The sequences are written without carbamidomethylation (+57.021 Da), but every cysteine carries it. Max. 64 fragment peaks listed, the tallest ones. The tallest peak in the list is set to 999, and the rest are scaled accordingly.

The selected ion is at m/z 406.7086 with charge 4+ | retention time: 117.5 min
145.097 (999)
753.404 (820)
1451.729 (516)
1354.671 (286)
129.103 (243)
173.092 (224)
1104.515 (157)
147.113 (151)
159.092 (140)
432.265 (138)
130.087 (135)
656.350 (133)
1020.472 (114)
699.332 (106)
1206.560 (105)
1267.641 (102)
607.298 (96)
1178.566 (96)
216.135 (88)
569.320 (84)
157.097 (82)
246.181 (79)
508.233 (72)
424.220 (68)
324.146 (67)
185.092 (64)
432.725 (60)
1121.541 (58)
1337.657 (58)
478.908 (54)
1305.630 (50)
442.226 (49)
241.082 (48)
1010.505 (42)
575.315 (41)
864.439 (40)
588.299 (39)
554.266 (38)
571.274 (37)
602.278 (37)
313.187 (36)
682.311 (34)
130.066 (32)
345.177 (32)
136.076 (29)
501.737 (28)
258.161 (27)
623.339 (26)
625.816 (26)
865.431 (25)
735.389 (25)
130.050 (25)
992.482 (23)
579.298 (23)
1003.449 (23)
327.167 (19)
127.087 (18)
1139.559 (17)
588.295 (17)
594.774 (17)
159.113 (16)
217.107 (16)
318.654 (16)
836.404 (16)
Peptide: TAPSKEEQPSHWVK - 99%
Modified residues: none; Chemical formula: C72H110N20O23; Calculated monoisotopic mass: 1622.8053 Da; Cleavages seen: 11 of 13; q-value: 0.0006; Taxon: Helicobacter pylori; Measured neutral mass: 1622.805 Da; Residues whose order the peaks leave open: T1-A2, E7-Q8
Peak identities: 145.097 [a(2)] | 753.404 [y(6)] | 1451.729 [y(12)] | 1354.671 [y(11)] | 129.103 [y(1)-H2O] | 173.092 [b(2)] | 147.113 [y(1)] | 159.092 [immonium W] | 432.265 [y(3)] | 130.087 [y(1)-NH3] | 656.350 [y(5)] | 699.332 [internal PSKEEQ] | 1267.641 [y(10)] | 607.298 [internal PSHWV] | 216.135 [internal SK] | 569.320 [y(4)] | 157.097 [internal PS-CO] | 246.181 [y(2)] | 508.233 [internal PSHW] | 324.146 [internal HW] | 185.092 [internal PS] | 432.725 [y(7)-NH3^2] | 1121.541 [y(9)-H2O] | 1337.657 [y(11)-NH3] | 442.226 [internal PSKE] | 1010.505 [y(8)] | 864.439 [y(7)-NH3] | 571.274 [internal PSKEE] | 313.187 [internal PSK] | 345.177 [internal SKE] | 625.816 [y(10)-NH3^2] | 735.389 [y(6)-H2O] | 327.167 [internal SKE-H2O] | 1139.559 [y(9)]

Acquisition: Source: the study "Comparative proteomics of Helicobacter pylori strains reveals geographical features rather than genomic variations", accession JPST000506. Conditions of this sample: organism: Helicobacter pylori. The protein sample was treated with trypsin for digestion.